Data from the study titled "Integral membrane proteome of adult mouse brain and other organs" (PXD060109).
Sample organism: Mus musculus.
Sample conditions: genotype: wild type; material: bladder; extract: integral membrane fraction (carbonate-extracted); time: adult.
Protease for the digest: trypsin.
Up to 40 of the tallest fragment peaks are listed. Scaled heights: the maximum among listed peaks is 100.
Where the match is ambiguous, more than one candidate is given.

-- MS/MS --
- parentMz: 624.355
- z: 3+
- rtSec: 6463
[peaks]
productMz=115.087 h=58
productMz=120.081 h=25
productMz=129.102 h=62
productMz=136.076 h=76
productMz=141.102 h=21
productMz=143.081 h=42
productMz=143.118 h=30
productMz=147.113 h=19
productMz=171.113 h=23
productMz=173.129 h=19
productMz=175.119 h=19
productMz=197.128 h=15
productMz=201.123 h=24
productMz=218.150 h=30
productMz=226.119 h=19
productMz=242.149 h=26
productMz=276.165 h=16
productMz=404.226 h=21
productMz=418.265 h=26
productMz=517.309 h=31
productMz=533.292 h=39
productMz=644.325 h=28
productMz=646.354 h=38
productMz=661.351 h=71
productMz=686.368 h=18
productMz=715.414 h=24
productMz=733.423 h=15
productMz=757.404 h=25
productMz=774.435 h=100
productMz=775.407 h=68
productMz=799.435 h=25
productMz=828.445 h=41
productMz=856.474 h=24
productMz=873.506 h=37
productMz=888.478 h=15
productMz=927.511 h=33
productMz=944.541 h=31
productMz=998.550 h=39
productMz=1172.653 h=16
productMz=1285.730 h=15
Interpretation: AAVDTKLEVAVLQDSIAK (99%)
Modifications: none
Chemical formula: C82H143N21O28
Calculated monoisotopic mass: 1870.0411 Da
Matched intensity: 64%
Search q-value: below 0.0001
Source protein: Proline dehydrogenase 1, mitochondrial (Prodh, Q9WU79)
Annotated peaks:
a2 115.087
y1-H2O 129.102
b2 143.081
int(AV-CO) 143.118
y1 147.113
int(AV) 171.113
y2-NH3 201.123
y2 218.150
b3 242.149
y4 418.265
y5 533.292
y6-NH3 644.325
y6 661.351
y7-NH3 757.404
y7 774.435
b8 828.445
y8-NH3 856.474
y8 873.506
b9 927.511
y9 944.541
b10 998.550
y11 1172.653
y12 1285.730